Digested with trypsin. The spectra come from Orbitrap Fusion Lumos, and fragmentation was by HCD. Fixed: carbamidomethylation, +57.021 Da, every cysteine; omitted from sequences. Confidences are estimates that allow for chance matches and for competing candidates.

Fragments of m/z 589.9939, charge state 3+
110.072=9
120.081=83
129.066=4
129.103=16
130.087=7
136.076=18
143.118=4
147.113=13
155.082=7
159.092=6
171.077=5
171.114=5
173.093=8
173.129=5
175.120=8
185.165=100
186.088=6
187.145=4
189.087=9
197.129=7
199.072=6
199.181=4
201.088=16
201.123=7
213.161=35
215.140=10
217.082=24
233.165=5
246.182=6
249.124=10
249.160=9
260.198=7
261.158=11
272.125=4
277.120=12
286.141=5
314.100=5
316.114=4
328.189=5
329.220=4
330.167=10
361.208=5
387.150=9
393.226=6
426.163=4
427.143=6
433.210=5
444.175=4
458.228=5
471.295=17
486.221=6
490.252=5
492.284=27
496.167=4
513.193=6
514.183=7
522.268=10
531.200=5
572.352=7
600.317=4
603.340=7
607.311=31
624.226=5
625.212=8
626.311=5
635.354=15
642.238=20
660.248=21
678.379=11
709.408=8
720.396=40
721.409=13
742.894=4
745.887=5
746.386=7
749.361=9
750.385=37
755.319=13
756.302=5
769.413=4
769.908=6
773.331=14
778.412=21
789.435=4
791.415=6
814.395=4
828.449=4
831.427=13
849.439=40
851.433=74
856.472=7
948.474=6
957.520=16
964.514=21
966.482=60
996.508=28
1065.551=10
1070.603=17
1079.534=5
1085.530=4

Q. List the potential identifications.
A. LVAEADVLTFHTPLNK - confident, 99%

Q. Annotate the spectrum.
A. 110.07 = imm H; 120.08 = imm F; 129.10 = y1-H2O; 130.09 = y1-NH3; 147.11 = y1; 185.17 = a2; 213.16 = b2; 261.16 = y2; 272.13 = internal AEA; 286.14 = internal ADV; 316.11 = internal EAD; 328.19 = internal DVL; 471.30 = y4; 678.38 = y12++; 709.41 = y6; 742.89 = y13++; 769.41 = y14-H2O++; 769.91 = y14-H2O++ 13C; 778.41 = y14++; 856.47 = y7; 957.52 = y8; 1070.60 = y9
Further peaks fit a co-eluting peptide: TDITDLEAFR, charge 2, m/z 590.80; its peaks: 175.12 = y1; 217.08 = b2; 330.17 = b3; 393.23 = y3; 522.27 = y4; 635.35 = y5; 750.39 = y6; 851.43 = y7; 964.51 = y8